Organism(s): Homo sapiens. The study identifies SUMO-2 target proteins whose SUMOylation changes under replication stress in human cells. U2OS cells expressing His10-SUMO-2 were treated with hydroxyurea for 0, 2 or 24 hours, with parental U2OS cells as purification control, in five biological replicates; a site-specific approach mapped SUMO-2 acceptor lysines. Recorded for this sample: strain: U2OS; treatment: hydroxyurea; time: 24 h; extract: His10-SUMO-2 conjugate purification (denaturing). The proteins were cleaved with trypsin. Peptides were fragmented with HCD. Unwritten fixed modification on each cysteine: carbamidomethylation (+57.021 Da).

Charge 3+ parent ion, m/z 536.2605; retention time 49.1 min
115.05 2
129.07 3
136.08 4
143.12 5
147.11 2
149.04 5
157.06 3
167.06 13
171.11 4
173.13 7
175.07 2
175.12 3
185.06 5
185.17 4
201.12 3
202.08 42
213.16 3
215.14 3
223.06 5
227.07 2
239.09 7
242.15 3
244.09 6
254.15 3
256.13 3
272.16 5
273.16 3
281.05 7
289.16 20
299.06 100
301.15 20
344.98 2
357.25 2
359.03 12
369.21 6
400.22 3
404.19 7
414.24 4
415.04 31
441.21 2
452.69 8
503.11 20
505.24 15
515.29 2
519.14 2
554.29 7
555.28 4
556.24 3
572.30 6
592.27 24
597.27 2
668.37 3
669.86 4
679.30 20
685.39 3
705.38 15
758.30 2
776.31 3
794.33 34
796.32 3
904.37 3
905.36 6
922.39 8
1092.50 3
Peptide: SNVLTGLQDSSTDNR [almost certain]
Modified residues: none
Formula: C63H107N21O28
Matched intensity: 52%
Backbone bonds with an ion: 13 of 14
Source protein: E3 SUMO-protein ligase CBX4 (CBX4, O00257)
Location: 90-104
Taxon: Homo sapiens
Neutral mass: 1605.760 Da
Residues the ladder does not order: S1-N2
Marked peaks:
ion	m/z
int. GL-CO	143.12
int. SS-H2O	157.06
int. GL	171.11
int. SS	175.07
y1	175.12
b2-NH3	185.06
int. VL-CO	185.17
b2	202.08
int. VL	213.16
int. LT	215.14
int. LQ	242.15
int. QD	244.09
int. LTG-H2O	254.15
int. LTG	272.16
a3	273.16
y2	289.16
b3	301.15
int. TGLQ	400.22
y3	404.19
y8-H2O^2	452.69
y4	505.24
b5	515.29
b6-H2O	554.29
b6-NH3	555.28
b6	572.30
y5	592.27
y11^2	597.27
b7-NH3	668.37
y6	679.30
b7	685.39
y7-H2O	776.31
y7	794.33
y8-H2O	904.37
y8-NH3	905.36
y8	922.39
y10	1092.50